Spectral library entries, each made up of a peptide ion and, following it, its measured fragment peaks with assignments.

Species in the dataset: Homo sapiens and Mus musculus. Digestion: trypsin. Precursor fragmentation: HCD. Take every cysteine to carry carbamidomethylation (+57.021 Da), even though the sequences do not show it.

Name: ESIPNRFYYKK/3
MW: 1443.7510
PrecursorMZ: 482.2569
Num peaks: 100
110.071 8
112.087 2 R-NH3 immonium
120.081 7 F immonium
126.055 4
129.102 57 y1-H2O+
130.086 19 y1-NH3+
136.075 10 Y immonium
140.071 2
143.118 2
147.044 2
147.113 35 y1+
159.113 2
167.081 2
171.076 6
173.092 2
173.129 8
175.119 6
181.061 4
183.113 3
189.087 8 a2+
197.127 2
198.088 2
199.071 10 b2-H2O+
201.124 4
203.102 7
204.134 2
209.101 2
217.083 8 b2+
218.151 4
225.123 2
231.098 3
244.166 8
258.146 2
266.151 4
275.209 7 y2+
284.161 5
292.166 4
294.145 2
325.675 4
340.174 2 b6-H2O++
366.534 3
367.195 2
368.205 5 internal-PNR
372.538 15 y8+++
407.205 4
437.225 2
438.271 3 y3+
447.219 2
459.767 2
472.258 2
472.756 4
473.255 4
485.252 11
494.256 7
501.269 3 y7-NH3++
508.300 3
509.774 8 y7++
515.270 3 internal-PNRF
542.297 2
549.298 7
549.789 11 y8-NH3++
558.303 100 y8++
558.416 3
558.912 3
576.298 2
577.273 2 b9-NH3++
614.848 5 y9++
649.337 2
650.336 4
658.360 4 y10++
658.854 2
676.365 4
678.332 8 internal-PNRFY
681.347 3
710.358 1
717.340 2
718.334 2
719.336 2
730.392 2
732.404 2
736.373 5
744.352 2
745.368 2
746.386 2
756.378 3
775.420 1
802.346 2
813.402 9
818.395 2
824.366 2
841.397 22 internal-PNRFYY
858.422 5
872.445 4
890.449 4
891.437 2
969.494 31
987.500 5
1019.545 2
1082.573 2
1115.606 3 y8+
How sure: secure, 99%

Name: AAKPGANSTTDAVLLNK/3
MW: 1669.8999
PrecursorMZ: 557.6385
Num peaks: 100
110.071 6
115.086 16 a2+
120.081 4
129.102 100 y1-H2O+
130.087 9 y1-NH3+
136.075 10
143.081 14 b2+
143.118 3 internal-AV-CO
147.113 16 y1+
155.082 4 internal-PG
159.077 4 internal-DA-CO
161.092 2 internal-ST-CO
171.077 3 internal-ST-H2O
171.113 3 internal-AV
175.120 4
187.071 3 internal-DA
189.087 3 internal-ST
197.128 2
200.138 8 internal-AK
213.160 2 internal-VL
217.081 5 internal-TD
226.118 9 internal-PGA
227.176 2 internal-LL
228.135 3 internal-LN
243.145 4 y2-H2O+
244.128 6 y2-NH3+
246.091 2
248.161 3
261.156 25 y2+
271.176 2 b3+
281.149 6
284.198 2 internal-AVL
286.140 5 internal-DAV
288.120 4 internal-TDA
297.157 3 b7-NH3++
305.670 3 b7++
326.674 2
340.163 9 internal-PGAN
349.189 3 b8++
354.212 2 internal-AKPG
368.195 3
374.238 17 y3+
381.698 3
387.188 3 internal-TDAV
390.702 3 b9-H2O++
399.221 4 internal-DAVL
427.192 2 internal-PGANS
441.225 3 b10-H2O++
468.257 2
487.325 21 y4+
489.228 3
492.224 2
496.288 5 b6+
500.268 3
505.261 3
510.238 2
513.299 2
537.282 2
549.290 3
555.285 2
586.394 10 y5+
593.299 2 b7-NH3+
610.329 10 b7+
611.325 4
657.432 13 y6+
674.353 2
676.351 2
678.342 2
679.359 6 b8-H2O+
680.346 2 b8-NH3+
682.861 6
683.353 2
697.360 7 b8+
700.868 3 y14++
733.375 3
744.318 3
770.438 3
772.456 21 y7+
780.403 3 b9-H2O+
798.420 2 b9+
804.406 9
806.402 2
815.351 3
841.398 3
847.494 2
853.383 3
867.399 4
868.391 2
871.489 5
872.460 4
873.507 20 y8+
886.387 3
887.402 3
929.440 2
943.449 2
969.487 5
974.547 4 y9+
978.442 2
999.473 2
1085.522 4 b12+
How sure: secure, 99%

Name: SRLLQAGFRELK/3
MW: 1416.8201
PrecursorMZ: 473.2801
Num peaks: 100
110.071 43
112.087 6 R-NH3 immonium
113.071 4
115.087 12
120.081 55 F immonium
127.086 5
129.066 10 internal-AG
129.102 100 y1-H2O+
130.066 6
130.086 46 y1-NH3+
136.076 40
141.102 5
143.118 8
146.062 4
147.045 4
147.113 66 y1+
155.082 6
157.134 5
159.076 8
159.092 8
170.060 4
173.129 5
175.088 5
175.119 26
183.113 8
183.150 6
187.108 7
191.085 8
197.129 5
199.108 4
199.181 6
201.068 5
201.088 4
201.124 8
202.120 4
212.103 5
217.134 8
218.152 4
219.079 6
221.129 6
221.660 14
227.114 10 b2-NH3+
229.121 5
244.140 12 b2+
244.168 4
245.130 6
260.196 26 y2+
285.689 4
288.203 8
299.687 6 b5++
340.199 4 b3-NH3+
357.225 22 b3+
369.225 29
375.221 6 y6++
411.234 5
442.315 7 a4+
464.254 4
466.259 7 y8-NH3++
467.607 20 precursor-NH3+++
468.262 9
470.309 41 b4+
484.245 5
487.333 16
498.341 4
515.308 17 b9++
517.299 5
531.299 9 y9++
557.812 4
565.825 39
571.305 7 b10-NH3++
579.823 63 b10++
587.340 5
588.341 10
598.368 20 b5+
613.854 7
616.345 4
622.371 25
628.356 5
636.365 22 b11++
644.879 8
645.375 21
674.387 5 y5-H2O+
692.396 8
693.410 5
694.354 6
696.353 6
716.394 5
717.395 7
726.423 4 b7+
728.389 4
732.407 10 y6-NH3+
749.434 31 y6+
759.416 6
802.442 7
803.444 10 y7-NH3+
804.437 4
815.409 10
820.466 33 y7+
931.493 5 y8-NH3+
948.512 8 y8+
How sure: secure, 99%

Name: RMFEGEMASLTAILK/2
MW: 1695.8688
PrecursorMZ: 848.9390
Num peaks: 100
110.071 37
115.087 6
120.081 27 F immonium
129.102 100 y1-H2O+
130.086 18 y1-NH3+
136.075 35
147.113 36 y1+
157.097 24
159.092 33
169.134 8
175.119 14
183.148 6
185.165 7
186.123 6
197.128 11
201.123 10
215.139 13
217.134 7
228.134 5
241.081 6
242.186 7 y2-H2O+
243.134 13
258.146 6
259.091 20
260.196 33 y2+
276.156 6
284.160 8
286.140 14
373.281 10 y3+
388.136 6
399.214 27
415.183 9
444.319 6 y4+
462.699 6
466.746 9
474.280 8 y9++
480.745 17
511.224 15
520.221 14 b9++
560.760 7
567.760 12 b10-H2O++
601.403 14
611.340 32
614.866 8
617.300 10
618.279 55 b11-H2O++
627.284 21 b11++
653.800 40 b12-H2O++
750.339 10
775.348 6
793.417 7
793.915 11
797.412 6
831.409 7
832.435 7
839.930 9 precursor-H2O++
840.429 14 precursor-NH3++
857.936 19
881.364 6 b7+
914.418 6
915.451 9
924.397 7
935.447 7
939.587 7
943.967 56
944.202 6
952.401 18 b8+
960.476 6
963.551 10
964.068 6
1000.507 34
1005.477 8
1013.572 6
1021.434 13 b9-H2O+
1039.429 18 b9+
1041.510 6
1056.026 8
1056.511 14
1065.034 31
1073.481 6
1101.107 7
1120.536 8
1121.020 7
1129.560 29
1133.999 9
1152.514 12 b10+
1185.078 7
1194.068 41
1235.562 7 b11-H2O+
1253.561 12 b11+
1286.670 7
1296.612 10 a12+
1314.658 5
1315.665 7
1324.603 52 b12+
1325.573 6
1409.692 24 a13+
1437.681 45 b13+
1522.772 12 y14-H2O+
1550.776 30 b14+
How sure: secure, 99%